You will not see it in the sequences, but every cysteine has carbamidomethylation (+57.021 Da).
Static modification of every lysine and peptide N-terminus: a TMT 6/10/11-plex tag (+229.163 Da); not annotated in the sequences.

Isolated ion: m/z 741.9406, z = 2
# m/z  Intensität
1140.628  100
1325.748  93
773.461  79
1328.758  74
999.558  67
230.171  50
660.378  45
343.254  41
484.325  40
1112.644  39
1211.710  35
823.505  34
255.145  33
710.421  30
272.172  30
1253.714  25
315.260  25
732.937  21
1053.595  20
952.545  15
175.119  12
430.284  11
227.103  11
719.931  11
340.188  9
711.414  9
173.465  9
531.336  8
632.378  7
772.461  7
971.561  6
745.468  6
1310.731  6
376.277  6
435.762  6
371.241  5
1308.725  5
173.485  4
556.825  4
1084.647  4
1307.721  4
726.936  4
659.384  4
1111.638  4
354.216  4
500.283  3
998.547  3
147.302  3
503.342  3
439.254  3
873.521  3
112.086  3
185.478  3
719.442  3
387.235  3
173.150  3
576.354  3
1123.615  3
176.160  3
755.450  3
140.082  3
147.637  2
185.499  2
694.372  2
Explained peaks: 112.086 is imm(R-NH3), 175.119 is y1, 227.103 is int PE, 230.171 is cleaved tag, 255.145 is y2-NH3, 272.172 is y2, 315.260 is a1, 340.188 is int ELP, 343.254 is b1, 354.216 is y3-NH3, 371.241 is y3, 430.284 is b2, 439.254 is int PELV, 484.325 is y4, 503.342 is a3, 531.336 is b3, 632.378 is a4, 660.378 is b4, 710.421 is y6, 732.937 is precursor-H2O++, 745.468 is a5, 755.450 is b5-H2O, 773.461 is b5, 823.505 is y7, 952.545 is y8, 971.561 is a7, 999.558 is b7, 1053.595 is y9, 1084.647 is a8, 1112.644 is b8, 1140.628 is y10, 1211.710 is b9
Suggested sequence: ISTELPELVPR
P(correct): 99%
Modified residues: only the fixed ones; Elemental formula: C64[13C]4H116N15[15N]O20; Theoretical neutral mass: 1481.8656 Da; Error: +0.7 ppm; Intensity explained: 72%; Backbone bonds with an ion: 9 of 10; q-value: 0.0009; From protein: Uncharacterized protein (CHLRE_13g584200v5, A8HU96); Residues: 920-930; Organism: Chlamydomonas reinhardtii; Precursor neutral mass: 1481.867 Da; Order taken from the database: P6-E7

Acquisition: The biological material was derived from Chlamydomonas reinhardtii. Sample conditions: material: extracellular vesicles from culture medium. Proteins were subjected to digestion with trypsin. Precursors were fragmented using HCD; instrument: Orbitrap Fusion.